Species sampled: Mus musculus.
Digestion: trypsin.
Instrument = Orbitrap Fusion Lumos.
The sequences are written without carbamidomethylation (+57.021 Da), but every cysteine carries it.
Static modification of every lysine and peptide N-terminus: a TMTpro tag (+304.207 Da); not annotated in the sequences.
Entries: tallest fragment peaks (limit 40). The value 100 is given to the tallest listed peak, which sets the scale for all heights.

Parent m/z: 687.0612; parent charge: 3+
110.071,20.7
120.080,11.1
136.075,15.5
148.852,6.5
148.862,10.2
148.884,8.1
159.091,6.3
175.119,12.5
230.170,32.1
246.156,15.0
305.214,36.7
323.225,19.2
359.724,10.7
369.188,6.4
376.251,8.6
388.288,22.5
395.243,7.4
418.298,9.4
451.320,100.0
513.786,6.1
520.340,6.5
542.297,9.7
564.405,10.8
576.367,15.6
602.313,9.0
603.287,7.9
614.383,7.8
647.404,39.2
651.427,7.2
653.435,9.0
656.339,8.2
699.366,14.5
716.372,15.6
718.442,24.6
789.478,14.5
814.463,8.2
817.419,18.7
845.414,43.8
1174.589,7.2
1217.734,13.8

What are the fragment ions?
451.320 y1; 614.383 y2; 814.463 y4; 576.367 b3; 647.404 b4; 718.442 b5; 789.478 b6; 136.075 immonium Y; 305.214 whole tag

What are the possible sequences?
SALAAAQTQVAEYK 0.99

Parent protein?
Golgi integral membrane protein 4 (Golim4, D3YVW2), residues 222 to 235.

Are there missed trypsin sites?
No.

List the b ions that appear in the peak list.
b3, b4, b5 and b6.

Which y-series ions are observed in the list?
y1, y2 and y4.